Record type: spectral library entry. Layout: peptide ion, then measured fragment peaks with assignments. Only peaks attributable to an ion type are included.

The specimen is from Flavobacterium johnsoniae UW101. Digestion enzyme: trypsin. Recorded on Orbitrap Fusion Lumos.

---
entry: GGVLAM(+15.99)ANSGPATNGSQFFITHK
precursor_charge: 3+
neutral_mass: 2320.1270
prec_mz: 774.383
Mz: [169.097,186.124,191.084,214.119,216.097,219.080,239.114,266.161,284.172,299.208,327.203,333.123,370.245,385.220,398.241,404.159,481.276,498.303,545.269,645.373,713.328,715.362,724.372,724.874,752.879,753.379,787.885,792.439,874.409,902.493,903.479,920.498,1007.536,1064.552,1161.571,1178.595,1261.635,1262.613,1263.613,1279.640,1350.671,1430.717,1447.729,1504.754,1591.781]
abundance: [20,14,14,100,9,37,23,22,42,22,31,10,21,63,17,14,11,33,9,42,17,16,14,16,14,20,11,54,19,10,12,27,12,58,16,70,10,11,14,51,14,15,41,31,26]
annotation: ["internal PA","a3","internal AM(+15.99)-28","b3","internal TN","internal AM(+15.99)","internal TH","y2-18","y2","a4","b4","internal M(+15.99)AN","a5","y3","b5","internal AM(+15.99)AN","y4-17","y4","b6","y5","b8-17","y13-18^2","y13^2","y13^2 M+1","y14^2","y14^2 M+1","y15-17^2","y6","b10","y7-18","y7-17","y7","y8","y9","y10-17","y10","y11-18","y11-17","y11-17 M+1","y11","y12","y13-17","y13","y14","y15"]
Confidence: 99%

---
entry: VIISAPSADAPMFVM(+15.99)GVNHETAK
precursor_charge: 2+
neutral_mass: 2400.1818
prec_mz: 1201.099
Mz: [185.092,185.165,213.160,326.245,371.157,395.265,413.276,442.194,448.240,466.302,475.236,585.299,699.342,738.848,855.432,938.469,959.446,1002.465,1037.537,1101.530,1248.592,1412.698,1459.681,1476.703,1483.739,1484.744,1853.888,1917.889]
abundance: [11,49,100,18,47,20,14,34,15,16,12,15,30,11,37,14,21,24,18,14,15,47,13,52,13,21,30,33]
annotation: ["internal PS","a2","b2","b3","internal PSAD","b4-18","b4","internal PSADA","y4","b5-18","internal PMFV","y5","y6","y13^2","y8","y9-64","y18^2","y9","y10-64","y10","y11","y13-64","y13-17","y13","y14-64","y14-64 M+1","y18-64","y18"]
Confidence: 99%

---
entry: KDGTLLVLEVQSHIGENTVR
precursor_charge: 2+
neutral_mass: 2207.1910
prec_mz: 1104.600
Mz: [175.118,244.128,384.187,387.186,487.287,489.277,497.271,515.281,600.372,610.355,628.365,675.341,709.423,727.433,788.424,840.515,925.481,969.556,1012.518,1068.629,1095.592,1123.552,1140.573,1239.640,1368.683,1481.766,1580.833,1693.917]
abundance: [12,9,10,8,15,12,12,10,11,13,25,26,12,25,20,10,22,8,24,9,8,8,35,50,54,100,51,28]
annotation: ["y1","b2","b4-18","internal DGTL","a5","y4","b5-18","b5","a6","b6-18","b6","y6","b7-18","b7","y7","b8","y8","b9","y9","b10","precursor-18^2","y10-17","y10","y11","y12","y13","y14","y15"]
Confidence: 99%